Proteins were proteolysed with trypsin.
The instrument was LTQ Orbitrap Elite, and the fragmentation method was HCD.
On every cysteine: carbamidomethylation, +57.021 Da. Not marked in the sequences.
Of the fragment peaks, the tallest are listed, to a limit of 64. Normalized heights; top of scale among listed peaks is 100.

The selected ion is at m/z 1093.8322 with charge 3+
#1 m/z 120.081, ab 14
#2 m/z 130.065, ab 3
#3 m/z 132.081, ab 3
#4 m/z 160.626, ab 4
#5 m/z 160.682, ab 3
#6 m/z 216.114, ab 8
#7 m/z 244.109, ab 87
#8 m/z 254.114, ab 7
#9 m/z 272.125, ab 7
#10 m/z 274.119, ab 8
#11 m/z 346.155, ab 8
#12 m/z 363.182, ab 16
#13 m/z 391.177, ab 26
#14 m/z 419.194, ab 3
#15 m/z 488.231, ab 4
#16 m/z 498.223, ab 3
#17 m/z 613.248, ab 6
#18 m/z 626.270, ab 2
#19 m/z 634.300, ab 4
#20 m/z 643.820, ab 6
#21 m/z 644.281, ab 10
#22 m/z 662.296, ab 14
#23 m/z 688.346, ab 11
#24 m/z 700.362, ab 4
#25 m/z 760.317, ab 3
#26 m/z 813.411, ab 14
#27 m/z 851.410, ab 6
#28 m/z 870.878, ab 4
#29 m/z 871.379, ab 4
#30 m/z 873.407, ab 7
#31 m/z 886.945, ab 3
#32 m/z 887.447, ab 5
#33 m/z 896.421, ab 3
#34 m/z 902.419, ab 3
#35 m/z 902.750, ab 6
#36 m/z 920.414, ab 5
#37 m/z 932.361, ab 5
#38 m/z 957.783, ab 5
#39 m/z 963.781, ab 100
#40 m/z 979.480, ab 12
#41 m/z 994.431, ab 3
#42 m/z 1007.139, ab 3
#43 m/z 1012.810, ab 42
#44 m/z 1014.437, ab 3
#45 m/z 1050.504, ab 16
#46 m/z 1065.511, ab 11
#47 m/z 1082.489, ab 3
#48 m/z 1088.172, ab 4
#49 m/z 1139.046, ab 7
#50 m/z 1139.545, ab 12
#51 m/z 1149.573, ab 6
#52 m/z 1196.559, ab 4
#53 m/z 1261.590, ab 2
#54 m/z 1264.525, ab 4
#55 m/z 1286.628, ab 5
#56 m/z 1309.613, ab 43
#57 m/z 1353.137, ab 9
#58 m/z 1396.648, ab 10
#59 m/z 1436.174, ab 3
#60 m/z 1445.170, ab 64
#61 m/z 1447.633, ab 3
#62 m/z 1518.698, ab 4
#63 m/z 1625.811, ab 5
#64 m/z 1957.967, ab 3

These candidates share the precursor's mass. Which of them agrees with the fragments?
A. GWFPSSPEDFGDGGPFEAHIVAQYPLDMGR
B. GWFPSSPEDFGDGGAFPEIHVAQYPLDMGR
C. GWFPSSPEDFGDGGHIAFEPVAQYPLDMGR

Candidate B. Matched b and y fragment ions: 20 for A, 23 for B and 19 for C.

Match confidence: 0.99
Peak annotations:
Imm-F	120.081
a_2	216.114
b_2	244.109
int(PSS-18)	254.114
int(PSS)	272.125
y_3-17	346.155
y_3	363.182
b_3	391.177
int(FPSS)	419.194
b_4	488.231
int(PSSPE)	498.223
int(PSSPED)	613.248
a_6	634.300
y_11(2+)	643.820
b_6-18	644.281
b_6	662.296
y_6	688.346
y_12(2+)	700.362
y_14(2+)	813.411
y_7	851.410
y_15(2+)	886.945
y_15(2+)+i	887.447
y_27(3+)	963.781
y_9	1050.504
y_20(2+)	1065.511
y_21(2+)	1139.046
y_21(2+)+i	1139.545
y_10	1149.573
y_22(2+)	1196.559
y_11	1286.628
y_24(2+)	1309.613
y_26(2+)	1396.648
y_27(2+)	1445.170
y_28(2+)	1518.698
y_14	1625.811
y_18	1957.967